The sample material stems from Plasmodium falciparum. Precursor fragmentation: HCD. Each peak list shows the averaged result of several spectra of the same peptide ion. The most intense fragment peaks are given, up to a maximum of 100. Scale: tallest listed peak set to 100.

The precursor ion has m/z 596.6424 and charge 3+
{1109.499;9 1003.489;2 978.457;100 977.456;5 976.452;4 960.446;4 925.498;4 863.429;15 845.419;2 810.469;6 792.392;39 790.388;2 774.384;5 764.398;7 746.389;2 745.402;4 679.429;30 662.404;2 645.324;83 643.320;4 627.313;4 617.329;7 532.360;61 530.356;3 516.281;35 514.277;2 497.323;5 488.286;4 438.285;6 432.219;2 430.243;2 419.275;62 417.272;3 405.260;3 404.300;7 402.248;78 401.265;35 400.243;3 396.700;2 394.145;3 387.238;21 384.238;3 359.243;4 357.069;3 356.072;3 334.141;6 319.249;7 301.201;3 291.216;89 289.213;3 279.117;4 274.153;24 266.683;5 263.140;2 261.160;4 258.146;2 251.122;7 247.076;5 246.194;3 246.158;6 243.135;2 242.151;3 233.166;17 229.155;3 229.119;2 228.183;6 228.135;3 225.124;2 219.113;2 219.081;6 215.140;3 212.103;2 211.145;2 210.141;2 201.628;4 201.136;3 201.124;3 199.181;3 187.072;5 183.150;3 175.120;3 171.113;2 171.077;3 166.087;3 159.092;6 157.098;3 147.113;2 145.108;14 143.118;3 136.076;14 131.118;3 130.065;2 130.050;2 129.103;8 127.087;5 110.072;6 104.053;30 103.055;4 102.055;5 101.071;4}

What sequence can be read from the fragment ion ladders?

The precursor ion at m/z 596.6424 carries charge 3+, so its neutral mass is 1786.905 Da.

y ladder (C-terminus first), start = water + proton (19.018):
y1 291.216: +272.198 = K(+144.10)
y2 419.275: +128.059 = Q
y3 532.360: +113.085 = L/I
y4 679.429: +147.069 = F
y5 810.469: +131.040 = M
y6 925.498: +115.029 = D
From the final y ion to the whole peptide (MH+): 862.41 = an open gap

With a proton (1.007) as the starting point, the b ladder from the N-terminus reads:
b1 274.153: +273.146 = E with the terminal +144.10
b2 387.238: +113.085 = L/I
b3 516.281: +129.043 = E
b4 645.324: +129.043 = E
b5 792.392: +147.068 = F
b6 863.429: +71.037 = A
b7 978.457: +115.028 = D
b8 1109.499: +131.042 = M

We match the spectrum to [iTRAQ4plex]-EIEEFADMFIQK[iTRAQ4plex], calculated mass 1786.906 Da. Telling L from I takes more than these masses.

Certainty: 99%
Matched peaks: b7 at 978.457, y1 at 291.216, b4 at 645.324, y2-17 at 402.248, y2 at 419.275, y3 at 532.360, b5 at 792.392, y2-18 at 401.265, b3 at 516.281, y4 at 679.429, imm. M at 104.053, b1 at 274.153, b2 at 387.238, internal FI-28 at 233.166, b6 at 863.429, intact tag at 145.108, b8 at 1109.499, a5 at 764.398, internal MF-28 at 251.122, a4 at 617.329, internal FAD at 334.141, a1 at 246.158, internal DM-28 at 219.081, y5 at 810.469, imm. E at 102.055, y3(2+) at 266.683, internal AD at 187.072, b5-18 at 774.384, internal DM at 247.076, y6 at 925.498, imm. Q at 101.071, a3 at 488.286, internal FI at 261.160, a2 at 359.243, b7-18 at 960.446, y2-17(2+) at 201.628, b4-18 at 627.313, internal MF at 279.117, internal IQ at 242.151, internal IE-28 at 215.140, internal DMF at 394.145, internal FA at 219.113, internal IE at 243.135, y4-17 at 662.404, b6-18 at 845.419, internal IE-18 at 225.124, y2(2+) at 210.141